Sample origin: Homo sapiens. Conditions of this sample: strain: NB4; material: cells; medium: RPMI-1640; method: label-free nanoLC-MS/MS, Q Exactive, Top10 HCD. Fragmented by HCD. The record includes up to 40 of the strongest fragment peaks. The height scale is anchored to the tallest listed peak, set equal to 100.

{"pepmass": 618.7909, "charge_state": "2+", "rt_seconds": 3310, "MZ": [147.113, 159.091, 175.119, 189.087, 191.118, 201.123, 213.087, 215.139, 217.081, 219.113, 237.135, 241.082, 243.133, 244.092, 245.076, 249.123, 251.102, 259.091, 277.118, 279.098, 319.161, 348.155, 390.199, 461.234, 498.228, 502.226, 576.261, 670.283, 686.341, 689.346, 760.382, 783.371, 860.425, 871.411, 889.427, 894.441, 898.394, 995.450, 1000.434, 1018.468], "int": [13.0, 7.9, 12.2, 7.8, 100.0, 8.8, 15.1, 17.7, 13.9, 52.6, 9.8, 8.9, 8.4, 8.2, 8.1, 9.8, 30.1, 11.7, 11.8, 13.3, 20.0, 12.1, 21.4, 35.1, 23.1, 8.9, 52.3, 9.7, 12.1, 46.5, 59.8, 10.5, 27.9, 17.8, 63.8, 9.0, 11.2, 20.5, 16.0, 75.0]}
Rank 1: AFQ[+0.9840]EALDAAGDK 0.99
Mods: deamidation on Q3 | Elemental formula: C53H81N13O21 | Calculated mass: 1235.5670 Da | Precursor mass error: +0.2 ppm | Matched intensity: 67% | Cleavages seen: 9 of 11 | Protein: Thioredoxin (TXN, P10599) | Location: 10-21 | Species: Homo sapiens | Precursor neutral mass: 1235.567 Da | Order not shown by the fragments: A1-F2, G10-D11
Matched peaks:
a2 191.118
y10 1018.468
y9 889.427
y8 760.382
b2 219.113
y6 576.261
y7 689.346
y5 461.234
y4 390.199
y3 319.161
y9-H2O 871.411
y1 147.113
b3 348.155
internal FQ[+0.9840] 277.118
internal Q[+0.9840]E 259.091
internal FQ[+0.9840]-CO 249.123
internal Q[+0.9840]E-H2O 241.082
internal AGD 244.092